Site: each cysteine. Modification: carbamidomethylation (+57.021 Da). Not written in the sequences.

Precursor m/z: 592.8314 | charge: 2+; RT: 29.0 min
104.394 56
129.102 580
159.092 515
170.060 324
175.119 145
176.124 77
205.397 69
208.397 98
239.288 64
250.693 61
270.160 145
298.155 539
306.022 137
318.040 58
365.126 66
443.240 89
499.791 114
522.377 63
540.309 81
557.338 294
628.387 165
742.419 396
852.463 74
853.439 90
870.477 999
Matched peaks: 159.092 immonium W; 175.119 y(1); 298.155 b(2)-NH3; 443.240 b(3); 499.791 y(9) 2+; 540.309 y(5)-NH3; 557.338 y(5); 742.419 y(7); 852.463 y(8)-H2O; 870.477 y(8)
ID: WKQNAPTLAR
Match confidence: 99%
Modifications: none | Molecular formula: C53H85N17O14 | Monoisotopic mass: 1183.6462 Da | Precursor mass error: +1.7 ppm | Matched intensity: 61% | Bond coverage: 5 of 9 | From protein: COMM domain-containing protein 7 (COMMD7, Q86VX2) | Residues: 113-122 | Species: Homo sapiens

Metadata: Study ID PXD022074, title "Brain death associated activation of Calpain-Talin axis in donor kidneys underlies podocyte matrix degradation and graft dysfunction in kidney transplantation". Species sampled: Homo sapiens. Sample details: run type: fraction series; material: kidney cortex biopsy, pooled; fraction: gel slice 20. Proteins were subjected to digestion with trypsin. Acquired on Q Exactive HF.